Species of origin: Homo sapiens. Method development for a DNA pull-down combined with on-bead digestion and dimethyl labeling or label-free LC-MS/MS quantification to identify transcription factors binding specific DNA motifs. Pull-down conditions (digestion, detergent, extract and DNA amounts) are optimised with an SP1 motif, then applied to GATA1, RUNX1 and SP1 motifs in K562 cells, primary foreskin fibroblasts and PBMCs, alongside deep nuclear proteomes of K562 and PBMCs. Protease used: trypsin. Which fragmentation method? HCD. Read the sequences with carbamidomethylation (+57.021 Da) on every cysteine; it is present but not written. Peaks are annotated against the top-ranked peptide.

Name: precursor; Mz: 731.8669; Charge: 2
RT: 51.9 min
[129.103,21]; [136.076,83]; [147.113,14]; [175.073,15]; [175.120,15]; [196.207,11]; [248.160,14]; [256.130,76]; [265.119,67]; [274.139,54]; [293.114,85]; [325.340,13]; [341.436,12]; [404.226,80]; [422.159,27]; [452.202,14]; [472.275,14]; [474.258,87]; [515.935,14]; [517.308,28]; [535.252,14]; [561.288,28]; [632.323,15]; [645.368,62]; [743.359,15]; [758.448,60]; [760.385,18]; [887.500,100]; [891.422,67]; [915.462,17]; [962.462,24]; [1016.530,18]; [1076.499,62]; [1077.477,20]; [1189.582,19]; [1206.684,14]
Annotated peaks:
129.103,y1-H2O
147.113,y1
175.073,b2
248.160,y2
256.130,b3-H2O
274.139,b3
474.258,y4
561.288,y5
632.323,y6
743.359,y7-NH3
760.385,y7
891.422,y8
962.462,y9
1076.499,y10
1189.582,y11
Sequence: SSVLNAMQASPETK, probability 0.99
Modifications: none | Error: +4.0 ppm | Explained intensity: 41% | Backbone bonds with an ion: 11 of 13 | From protein: Uncharacterized protein C2orf42 (C2orf42, Q9NWW7) | Location: 153-166 | Species: Homo sapiens | Measured neutral mass: 1461.719 Da | Stretches of unproven order: P11-E12